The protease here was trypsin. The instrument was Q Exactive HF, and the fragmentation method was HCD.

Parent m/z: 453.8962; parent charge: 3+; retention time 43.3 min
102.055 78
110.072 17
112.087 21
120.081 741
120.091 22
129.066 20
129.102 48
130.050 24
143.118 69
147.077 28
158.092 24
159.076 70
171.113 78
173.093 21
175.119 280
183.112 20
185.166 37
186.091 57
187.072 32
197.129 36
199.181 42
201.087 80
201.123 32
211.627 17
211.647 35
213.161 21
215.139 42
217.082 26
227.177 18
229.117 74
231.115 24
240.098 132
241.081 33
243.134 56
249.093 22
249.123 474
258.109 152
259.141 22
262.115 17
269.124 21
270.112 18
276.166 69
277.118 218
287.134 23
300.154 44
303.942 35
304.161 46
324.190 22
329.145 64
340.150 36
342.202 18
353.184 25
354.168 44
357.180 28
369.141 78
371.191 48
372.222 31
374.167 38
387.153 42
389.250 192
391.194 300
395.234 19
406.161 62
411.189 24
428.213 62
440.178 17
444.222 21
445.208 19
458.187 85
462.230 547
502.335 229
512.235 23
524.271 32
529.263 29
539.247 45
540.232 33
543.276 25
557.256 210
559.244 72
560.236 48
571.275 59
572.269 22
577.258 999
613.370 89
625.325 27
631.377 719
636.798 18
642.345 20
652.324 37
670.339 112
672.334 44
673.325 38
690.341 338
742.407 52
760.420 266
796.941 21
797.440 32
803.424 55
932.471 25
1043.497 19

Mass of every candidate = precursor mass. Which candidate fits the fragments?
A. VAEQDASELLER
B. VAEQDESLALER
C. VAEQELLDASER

Option C: VAEQELLDASER. How many b and y ions does each candidate match? 6 for A, 6 for B and 13 for C.

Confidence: 0.99
Ion assignments: [(175.119, "y1"), (304.161, "y2"), (391.194, "y3"), (462.230, "y4"), (577.258, "y5"), (690.341, "y6"), (803.424, "y7"), (932.471, "y8"), (171.113, "b2"), (300.154, "b3"), (428.213, "b4"), (557.256, "b5"), (670.339, "b6"), (158.092, "y1-NH3"), (287.134, "y2-NH3"), (374.167, "y3-NH3"), (444.222, "y4-H2O"), (445.208, "y4-NH3"), (559.244, "y5-H2O"), (560.236, "y5-NH3"), (672.334, "y6-H2O"), (1043.497, "y9-NH3"), (411.189, "b4-NH3"), (539.247, "b5-H2O"), (540.232, "b5-NH3"), (652.324, "b6-H2O"), (143.118, "a2"), (529.263, "a5"), (642.345, "a6"), (159.076, "internal AS"), (173.093, "internal AE-CO"), (187.072, "internal DA"), (199.181, "internal LL-CO"), (201.087, "internal AE"), (201.123, "internal LD-CO"), (215.139, "internal EL-CO"), (217.082, "internal SE"), (227.177, "internal LL"), (229.117, "internal LD"), (240.098, "internal EQ-H2O"), (243.134, "internal EL"), (258.109, "internal EQ"), (329.145, "internal AEQ"), (342.202, "internal LLD"), (353.184, "internal QEL-H2O"), (369.141, "internal EQE-H2O"), (371.191, "internal QEL"), (387.153, "internal EQE"), (458.187, "internal AEQE"), (102.055, "immonium E"), (112.087, "immonium R-NH3")]
Likely also present: FEEILTR, 2+, precursor 454.25. Ions: y2 276.166, b2 277.118, y3 389.250, b3 406.161, y4 502.335, y5 631.377, y6 760.420